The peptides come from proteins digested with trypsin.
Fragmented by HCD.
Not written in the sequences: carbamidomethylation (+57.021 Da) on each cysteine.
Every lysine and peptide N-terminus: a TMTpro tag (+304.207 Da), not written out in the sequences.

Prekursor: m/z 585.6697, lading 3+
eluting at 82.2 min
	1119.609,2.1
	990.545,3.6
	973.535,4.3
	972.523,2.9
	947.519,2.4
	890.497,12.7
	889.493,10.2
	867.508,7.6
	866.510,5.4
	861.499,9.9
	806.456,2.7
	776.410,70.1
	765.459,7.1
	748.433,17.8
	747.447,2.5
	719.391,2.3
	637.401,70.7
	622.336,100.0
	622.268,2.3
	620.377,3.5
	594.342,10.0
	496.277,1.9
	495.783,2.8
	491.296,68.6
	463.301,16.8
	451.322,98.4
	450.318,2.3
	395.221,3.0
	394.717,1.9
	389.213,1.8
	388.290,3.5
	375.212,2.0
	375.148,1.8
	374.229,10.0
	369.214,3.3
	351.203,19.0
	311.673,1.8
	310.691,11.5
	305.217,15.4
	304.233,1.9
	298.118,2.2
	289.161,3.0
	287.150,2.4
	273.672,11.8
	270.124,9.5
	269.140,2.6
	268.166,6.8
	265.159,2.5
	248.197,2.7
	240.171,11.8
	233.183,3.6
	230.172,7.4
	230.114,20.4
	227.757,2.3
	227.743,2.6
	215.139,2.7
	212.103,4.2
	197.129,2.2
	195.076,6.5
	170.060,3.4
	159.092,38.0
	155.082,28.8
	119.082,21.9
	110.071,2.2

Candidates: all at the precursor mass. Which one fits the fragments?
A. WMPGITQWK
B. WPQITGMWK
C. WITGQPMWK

Option A, WMPGITQWK. Tally of matched b and y ions: 10 for A, 3 for B and 4 for C.

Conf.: 0.99
Assignments:
155.08,int PG
159.09,immonium W
197.13,int IT-H2O
212.10,int TQ-H2O
215.14,int IT
230.11,int TQ
268.17,int PGI
305.22,cleaved tag
310.69,y2-NH3++
369.21,int PGIT
451.32,y1+
463.30,a1+
491.30,b1+
594.34,a2+
620.38,y2-NH3+
622.34,b2+
637.40,y2+
719.39,b3+
747.45,y3-H2O+
748.43,y3-NH3+
765.46,y3+
776.41,b4+
861.50,a5+
866.51,y4+
889.49,b5+
972.52,b6-H2O+
990.55,b6+